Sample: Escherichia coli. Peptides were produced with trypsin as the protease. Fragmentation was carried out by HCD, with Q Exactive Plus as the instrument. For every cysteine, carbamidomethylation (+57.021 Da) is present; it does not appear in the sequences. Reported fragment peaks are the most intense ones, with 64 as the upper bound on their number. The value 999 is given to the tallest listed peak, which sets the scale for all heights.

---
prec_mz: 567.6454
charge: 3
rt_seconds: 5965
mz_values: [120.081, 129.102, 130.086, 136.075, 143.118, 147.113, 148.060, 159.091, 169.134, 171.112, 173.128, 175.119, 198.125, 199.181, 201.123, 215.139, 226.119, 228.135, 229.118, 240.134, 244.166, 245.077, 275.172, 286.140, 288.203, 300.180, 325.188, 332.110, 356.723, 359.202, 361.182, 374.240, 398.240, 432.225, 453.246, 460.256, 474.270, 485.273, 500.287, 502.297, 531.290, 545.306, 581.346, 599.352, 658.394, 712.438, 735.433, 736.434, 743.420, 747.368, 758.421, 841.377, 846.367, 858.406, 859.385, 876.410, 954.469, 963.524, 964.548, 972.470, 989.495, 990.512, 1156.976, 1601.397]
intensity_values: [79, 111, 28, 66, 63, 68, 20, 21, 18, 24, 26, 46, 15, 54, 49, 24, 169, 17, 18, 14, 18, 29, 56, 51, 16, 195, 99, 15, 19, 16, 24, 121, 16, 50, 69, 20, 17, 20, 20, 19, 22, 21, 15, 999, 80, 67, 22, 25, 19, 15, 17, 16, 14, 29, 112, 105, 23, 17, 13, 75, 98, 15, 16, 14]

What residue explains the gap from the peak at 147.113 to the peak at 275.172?
Gap 128.059: glutamine (Q), residue mass 128.059.

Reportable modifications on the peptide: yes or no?
None.

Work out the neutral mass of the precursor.
1699.914 Da, where the mass equals 3 times (m/z − 1.00728).

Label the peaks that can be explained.
m/z 120.081: immonium F
m/z 129.102: y1-H2O
m/z 130.086: y1-NH3
m/z 143.118: int GL-CO
m/z 147.113: y1
m/z 171.112: int GL
m/z 173.128: int LS-CO
m/z 198.125: int PQ-CO
m/z 201.123: int LS
m/z 226.119: int PQ
m/z 228.135: int LN
m/z 245.077: int DE
m/z 275.172: y2
m/z 300.180: y5++
m/z 325.188: int PQV
m/z 332.110: int SDE
m/z 356.723: y6++
m/z 374.240: y3
m/z 398.240: int GLNL
m/z 432.225: b4
m/z 453.246: int PQVQ
m/z 485.273: y4-NH3
m/z 502.297: y4
m/z 545.306: b5
m/z 599.352: y5
m/z 712.438: y6
m/z 747.368: b7
m/z 858.406: b8-H2O
m/z 859.385: b8-NH3
m/z 876.410: b8
m/z 972.470: b9-NH3
m/z 989.495: b9

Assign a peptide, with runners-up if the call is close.
FGLNLSDELIPQVQK, secure, 99%
Another precursor seems to contribute: FVESVDVAVNLGIDAR (3+), giving y1 175.119, y3 361.182, y4 474.270, y5 531.290, y7 758.421